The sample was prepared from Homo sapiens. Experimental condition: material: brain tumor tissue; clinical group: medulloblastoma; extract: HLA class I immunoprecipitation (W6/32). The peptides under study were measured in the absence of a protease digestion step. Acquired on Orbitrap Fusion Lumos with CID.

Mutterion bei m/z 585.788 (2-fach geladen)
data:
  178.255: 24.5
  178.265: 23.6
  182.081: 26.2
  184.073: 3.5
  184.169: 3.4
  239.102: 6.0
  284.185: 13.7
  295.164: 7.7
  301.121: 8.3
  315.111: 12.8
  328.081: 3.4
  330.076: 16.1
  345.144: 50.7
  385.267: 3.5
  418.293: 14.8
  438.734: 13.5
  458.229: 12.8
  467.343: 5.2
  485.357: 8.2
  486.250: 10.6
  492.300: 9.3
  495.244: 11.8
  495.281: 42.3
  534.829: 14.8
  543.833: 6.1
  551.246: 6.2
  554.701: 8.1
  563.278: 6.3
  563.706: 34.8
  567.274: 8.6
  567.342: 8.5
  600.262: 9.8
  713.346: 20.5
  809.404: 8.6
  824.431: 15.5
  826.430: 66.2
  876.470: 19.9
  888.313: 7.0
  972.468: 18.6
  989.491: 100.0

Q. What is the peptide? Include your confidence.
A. NEVEQLLYY
Conf.: 99%

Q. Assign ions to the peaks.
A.
182.08	y1
345.14	y2
458.23	y3
600.26	b5
713.35	b6
809.40	b7-NH3
826.43	b7
972.47	b8-NH3
989.49	b8